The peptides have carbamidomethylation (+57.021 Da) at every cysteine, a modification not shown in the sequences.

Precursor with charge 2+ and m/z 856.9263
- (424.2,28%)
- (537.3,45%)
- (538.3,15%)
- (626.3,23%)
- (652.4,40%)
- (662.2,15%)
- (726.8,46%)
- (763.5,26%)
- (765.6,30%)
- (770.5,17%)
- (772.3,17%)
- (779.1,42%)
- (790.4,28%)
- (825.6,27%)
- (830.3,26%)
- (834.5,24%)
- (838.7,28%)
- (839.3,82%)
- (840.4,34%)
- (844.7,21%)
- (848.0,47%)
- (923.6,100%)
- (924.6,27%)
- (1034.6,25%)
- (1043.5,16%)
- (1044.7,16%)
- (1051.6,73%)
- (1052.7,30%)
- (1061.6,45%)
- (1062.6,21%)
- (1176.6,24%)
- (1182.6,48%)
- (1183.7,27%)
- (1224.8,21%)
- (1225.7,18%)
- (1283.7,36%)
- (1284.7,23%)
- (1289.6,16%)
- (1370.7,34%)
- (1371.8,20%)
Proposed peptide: VGWSTMQASLDLGTDK[Label:2H(4)]
Certainty: almost certain, 99%
Other possibilities: none
PTMs: a SILAC label on K16
Monoisotopic mass: 1711.8389 Da
Share of listed intensity explained: 70%
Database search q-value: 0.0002
From protein: ATP-dependent RNA helicase DDX1 (DDX1, Q92499)
Protein's organism: Homo sapiens
Observed mass: 1711.838 Da
Residues whose order the peaks leave open: V1-G2, A8-S9, G13-K16
Fragment matches: 424.2 y4, 537.3 y5, 538.3 y5 M+1, 652.4 y6, 662.2 b6, 765.6 y7, 772.3 b7-H2O, 779.1 y14++, 790.4 b7, 834.5 y8-H2O, 848.0 p-H2O++, 923.6 y9, 924.6 y9 M+1, 1034.6 y10-NH3, 1043.5 b10-H2O, 1051.6 y10, 1052.7 y10 M+1, 1061.6 b10, 1062.6 b10 M+1, 1176.6 b11, 1182.6 y11, 1183.7 y11 M+1, 1283.7 y12, 1284.7 y12 M+1, 1289.6 b12, 1370.7 y13, 1371.8 y13 M+1

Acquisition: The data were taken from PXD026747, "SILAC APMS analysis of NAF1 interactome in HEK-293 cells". Species sampled: Homo sapiens. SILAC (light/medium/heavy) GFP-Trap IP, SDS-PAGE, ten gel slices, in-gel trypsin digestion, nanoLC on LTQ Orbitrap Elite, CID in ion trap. Sample details: strain: Flp-In T-REx 293; material: cells; time: 3 h induction. Peptides were generated by digestion with trypsin. Source instrument: LTQ Orbitrap Elite. Low-resolution MS/MS; allow 0.5 m/z on fragment masses.